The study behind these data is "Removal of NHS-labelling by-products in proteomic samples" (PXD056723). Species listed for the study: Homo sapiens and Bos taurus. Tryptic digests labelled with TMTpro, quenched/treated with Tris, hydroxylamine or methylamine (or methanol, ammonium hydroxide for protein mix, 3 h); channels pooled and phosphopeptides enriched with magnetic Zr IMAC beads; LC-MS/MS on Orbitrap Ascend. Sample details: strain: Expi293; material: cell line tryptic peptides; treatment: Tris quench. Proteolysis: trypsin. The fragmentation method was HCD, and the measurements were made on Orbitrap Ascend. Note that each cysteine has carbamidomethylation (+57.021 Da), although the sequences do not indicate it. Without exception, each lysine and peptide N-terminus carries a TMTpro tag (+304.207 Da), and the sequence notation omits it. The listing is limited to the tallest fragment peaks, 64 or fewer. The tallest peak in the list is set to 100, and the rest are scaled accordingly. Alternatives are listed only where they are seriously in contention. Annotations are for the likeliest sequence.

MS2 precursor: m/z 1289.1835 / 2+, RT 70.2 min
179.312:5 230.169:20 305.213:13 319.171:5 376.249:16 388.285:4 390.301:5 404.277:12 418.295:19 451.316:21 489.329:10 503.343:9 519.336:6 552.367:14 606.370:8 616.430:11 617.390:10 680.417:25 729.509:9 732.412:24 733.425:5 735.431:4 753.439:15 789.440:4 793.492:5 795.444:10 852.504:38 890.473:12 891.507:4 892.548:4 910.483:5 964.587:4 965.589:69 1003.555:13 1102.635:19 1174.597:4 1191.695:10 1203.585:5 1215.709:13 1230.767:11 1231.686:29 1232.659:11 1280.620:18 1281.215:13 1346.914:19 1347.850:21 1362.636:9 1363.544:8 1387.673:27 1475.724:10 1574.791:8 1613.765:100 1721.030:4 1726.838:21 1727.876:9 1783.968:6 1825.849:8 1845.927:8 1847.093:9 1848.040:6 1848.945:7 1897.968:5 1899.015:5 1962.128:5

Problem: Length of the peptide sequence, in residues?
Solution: It has 19 residues.

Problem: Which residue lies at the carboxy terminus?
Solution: It is lysine (K).

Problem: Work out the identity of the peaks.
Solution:
| m/z | ion |
|---|---|
| 305.213 | cleaved tag |
| 376.249 | b(1) |
| 451.316 | y(1) |
| 489.329 | b(2) |
| 552.367 | y(2) |
| 606.370 | y(3)-NH3 |
| 617.390 | b(3) |
| 680.417 | y(4) |
| 732.412 | b(4) |
| 789.440 | b(5) |
| 795.444 | y(5) |
| 890.473 | b(6) |
| 910.483 | y(6) |
| 1003.555 | b(7) |
| 1102.635 | b(8) |
| 1174.597 | y(8) |
| 1215.709 | b(9) |
| 1362.636 | y(10) |
| 1475.724 | y(11) |
| 1574.791 | y(12) |
| 1845.927 | y(15) |
| 1897.968 | b(15) |

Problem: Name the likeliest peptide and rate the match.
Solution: AIQDGTIVLMGTYDDGATK (near certain, 99%)
Further peaks fit a co-eluting peptide: ITSFVIPEPSPTSQTIQEGSR (2+, m/z 1289.67): y(3) 319.171, b(4) 753.439, b(5) 852.504, b(6) 965.589, y(11) 1203.585, y(13) 1387.673, y(15) 1613.765, y(16) 1726.838